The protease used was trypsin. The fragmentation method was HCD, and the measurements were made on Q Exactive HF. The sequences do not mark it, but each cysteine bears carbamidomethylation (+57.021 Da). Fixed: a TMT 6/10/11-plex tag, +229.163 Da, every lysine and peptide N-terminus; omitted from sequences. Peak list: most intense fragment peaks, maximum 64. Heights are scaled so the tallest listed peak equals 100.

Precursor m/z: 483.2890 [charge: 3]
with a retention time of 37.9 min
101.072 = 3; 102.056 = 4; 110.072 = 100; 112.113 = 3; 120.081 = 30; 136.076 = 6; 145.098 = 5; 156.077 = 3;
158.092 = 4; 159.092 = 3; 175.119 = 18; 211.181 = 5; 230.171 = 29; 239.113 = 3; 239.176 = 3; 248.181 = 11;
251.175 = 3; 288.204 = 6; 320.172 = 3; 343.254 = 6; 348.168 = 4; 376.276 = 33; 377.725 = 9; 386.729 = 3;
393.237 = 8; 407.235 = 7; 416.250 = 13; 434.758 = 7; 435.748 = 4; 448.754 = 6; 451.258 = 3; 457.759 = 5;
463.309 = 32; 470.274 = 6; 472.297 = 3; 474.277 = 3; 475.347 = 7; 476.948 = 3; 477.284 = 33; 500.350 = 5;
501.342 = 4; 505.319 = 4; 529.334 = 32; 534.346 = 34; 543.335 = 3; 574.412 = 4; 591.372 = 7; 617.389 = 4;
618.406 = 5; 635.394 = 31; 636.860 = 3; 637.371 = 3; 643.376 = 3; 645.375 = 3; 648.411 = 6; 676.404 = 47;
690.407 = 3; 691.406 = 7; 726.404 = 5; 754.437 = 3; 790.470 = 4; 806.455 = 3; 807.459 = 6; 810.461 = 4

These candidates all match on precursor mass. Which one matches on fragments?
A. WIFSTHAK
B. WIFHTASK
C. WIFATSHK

B; WIFHTASK.

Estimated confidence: 0.99
Assigned peaks:
| m/z | ion |
|---|---|
| 110.072 | imm(H) |
| 120.081 | imm(F) |
| 159.092 | imm(W) |
| 230.171 | intact tag |
| 239.113 | int HT |
| 376.276 | y1 |
| 377.725 | y5-18^2 |
| 386.729 | y5^2 |
| 407.235 | b4^2 |
| 416.250 | b1 |
| 448.754 | b5-18^2 |
| 451.258 | y6-18^2 |
| 457.759 | b5^2 |
| 463.309 | y2 |
| 477.284 | prec-18^3 |
| 501.342 | a2 |
| 529.334 | b2 |
| 534.346 | y3 |
| 617.389 | y4-18 |
| 635.394 | y4 |
| 648.411 | a3 |
| 676.404 | b3 |
| 754.437 | y5-18 |